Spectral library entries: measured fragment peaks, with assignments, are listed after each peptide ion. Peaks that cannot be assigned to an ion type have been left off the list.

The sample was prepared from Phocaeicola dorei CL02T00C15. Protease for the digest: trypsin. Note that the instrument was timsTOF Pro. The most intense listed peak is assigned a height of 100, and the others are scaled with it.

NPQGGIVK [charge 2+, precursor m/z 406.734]
340.162 : 34 [b3]
341.197 : 15 [y7-17(2+)]
349.713 : 91 [y7(2+)]
473.307 : 76 [y5]
550.272 : 24 [b6-17]
567.292 : 14 [b6]
584.340 : 100 [y6-17]
601.369 : 67 [y6]
698.421 : 33 [y7]
Reliability: confident

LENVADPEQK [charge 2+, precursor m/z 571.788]
243.132 : 17 [b2]
286.139 : 21 [internal VAD]
357.178 : 68 [b3]
428.246 : 19 [a4]
450.726 : 11 [y8(2+)]
456.244 : 32 [b4]
501.267 : 100 [y4]
515.248 : 13 [y9(2+)]
563.270 : 38 [p-17(2+)]
616.289 : 43 [y5]
642.300 : 13 [b6]
687.329 : 89 [y6]
786.404 : 13 [y7]
900.440 : 66 [y8]
1012.474 : 13 [y9-17]
Reliability: confident

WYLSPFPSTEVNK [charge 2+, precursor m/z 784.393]
322.156 : 47 [a2]
350.150 : 97 [b2]
463.234 : 41 [b3]
489.262 : 15 [y4]
509.767 : 26 [y9(2+)]
532.254 : 38 [b4-18]
550.265 : 55 [b4]
609.829 : 16 [y11(2+)]
677.340 : 16 [y6]
682.337 : 23 [y12-18(2+)]
774.398 : 62 [y7]
1018.520 : 100 [y9]
1105.549 : 38 [y10]
1218.640 : 21 [y11]
Reliability: confident

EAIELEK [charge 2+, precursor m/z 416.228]
258.146 : 11 [y2-18]
276.158 : 9 [y2]
296.164 : 4 [b3-18]
389.240 : 31 [y3]
425.207 : 11 [b4-18]
500.271 : 43 [y4-18]
518.282 : 100 [y4]
631.365 : 81 [y5]
684.396 : 5 [y6-18]
702.405 : 16 [y6]
Reliability: confident

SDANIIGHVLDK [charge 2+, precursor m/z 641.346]
262.138 : 8 [y2]
294.156 : 11 [internal GHV]
326.180 : 5 [y6-17(2+)]
370.132 : 8 [b4-18]
371.123 : 9 [b4-17]
375.224 : 20 [y3]
388.147 : 59 [b4]
473.234 : 28 [a5]
484.205 : 11 [b5-17]
501.231 : 42 [b5]
504.799 : 17 [y9(2+)]
540.313 : 7 [y10(2+)]
611.349 : 11 [y5]
614.304 : 7 [b6]
632.341 : 10 [p-18(2+)]
632.833 : 24 [p-17(2+)]
668.375 : 90 [y6]
763.453 : 8 [y7-18]
781.459 : 100 [y7]
894.551 : 6 [y8]
907.473 : 10 [b9]
1008.581 : 9 [y9]
1020.549 : 10 [b10]
1079.618 : 6 [y10]
Reliability: confident

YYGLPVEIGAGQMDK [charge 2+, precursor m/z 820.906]
299.138 : 25 [a2]
310.210 : 6 [internal LPV]
327.136 : 17 [b2]
384.155 : 100 [b3]
469.244 : 89 [a4]
497.240 : 43 [b4]
572.791 : 28 [y11(2+)]
573.289 : 30 [y11(2+) 13C]
578.263 : 11 [y5]
693.350 : 6 [b6]
706.318 : 25 [y7]
811.898 : 14 [p-18(2+)]
812.388 : 11 [p-17(2+)]
948.449 : 12 [y9]
1047.508 : 8 [y10]
1144.567 : 41 [y11]
Reliability: confident